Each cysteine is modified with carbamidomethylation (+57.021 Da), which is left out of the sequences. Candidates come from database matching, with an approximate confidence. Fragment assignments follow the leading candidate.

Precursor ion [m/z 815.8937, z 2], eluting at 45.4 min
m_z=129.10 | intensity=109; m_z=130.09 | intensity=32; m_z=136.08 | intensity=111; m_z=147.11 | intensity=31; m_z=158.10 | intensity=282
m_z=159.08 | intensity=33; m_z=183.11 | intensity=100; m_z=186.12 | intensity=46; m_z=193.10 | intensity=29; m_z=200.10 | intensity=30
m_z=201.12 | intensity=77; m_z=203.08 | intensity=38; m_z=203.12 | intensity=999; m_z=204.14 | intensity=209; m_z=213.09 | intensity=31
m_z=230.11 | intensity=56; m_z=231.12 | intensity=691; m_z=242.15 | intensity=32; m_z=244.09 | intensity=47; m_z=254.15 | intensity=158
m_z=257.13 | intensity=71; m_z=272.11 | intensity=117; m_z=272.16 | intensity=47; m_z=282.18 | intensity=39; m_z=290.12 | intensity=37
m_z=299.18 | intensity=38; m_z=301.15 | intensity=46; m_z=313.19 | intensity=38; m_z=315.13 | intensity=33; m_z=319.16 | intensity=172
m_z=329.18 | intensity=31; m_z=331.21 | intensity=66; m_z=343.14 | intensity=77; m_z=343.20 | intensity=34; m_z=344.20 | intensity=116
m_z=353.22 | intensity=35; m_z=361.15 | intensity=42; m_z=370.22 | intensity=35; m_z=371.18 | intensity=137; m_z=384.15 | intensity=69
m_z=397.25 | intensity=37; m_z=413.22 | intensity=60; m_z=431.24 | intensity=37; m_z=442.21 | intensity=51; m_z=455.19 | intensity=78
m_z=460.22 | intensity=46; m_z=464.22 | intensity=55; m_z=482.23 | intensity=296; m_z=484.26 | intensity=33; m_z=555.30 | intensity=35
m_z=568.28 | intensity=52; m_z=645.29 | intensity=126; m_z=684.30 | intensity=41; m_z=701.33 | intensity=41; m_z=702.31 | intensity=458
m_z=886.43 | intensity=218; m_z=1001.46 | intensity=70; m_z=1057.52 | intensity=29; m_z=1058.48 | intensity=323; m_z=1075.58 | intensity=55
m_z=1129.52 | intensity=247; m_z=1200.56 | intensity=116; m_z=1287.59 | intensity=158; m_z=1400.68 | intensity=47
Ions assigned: 147.11 y1, 204.14 y2, 319.16 y3, 482.23 y4, 645.29 y5, 702.31 y6, 886.43 y8, 1001.46 y9, 1058.48 y10, 1129.52 y11, 1200.56 y12, 1287.59 y13, 1400.68 y14, 231.12 b2, 344.20 b3, 431.24 b4, 129.10 y1-H2O, 130.09 y1-NH3, 186.12 y2-H2O, 301.15 y3-H2O, 464.22 y4-H2O, 413.22 b4-H2O, 484.26 b5-H2O, 555.30 b6-H2O, 203.12 a2, 159.08 SA internal, 183.11 LS-H2O internal, 200.10 AAG internal, 201.12 LS internal, 230.11 SAA internal, 242.15 ALG internal, 244.09 AGD internal, 254.15 LSA-H2O internal, 272.16 LSA internal, 315.13 AAGD internal, 343.20 LSAA internal, 136.08 immonium Y
Top hit: MVLSAAGDALGYYN(+0.98)GK
ID confidence: 0.99
Alternative assignments: none close
Elemental formula: C72H111N17O24S | Calculated mass: 1629.7709 Da | Backbone bonds with an ion: 13 of 15 | Organism: Homo sapiens | Neutral mass: 1629.773 Da | Residues whose order the peaks leave open: M1-V2, A9-L10

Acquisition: The sample originates from Homo sapiens. Ions fragmented via HCD.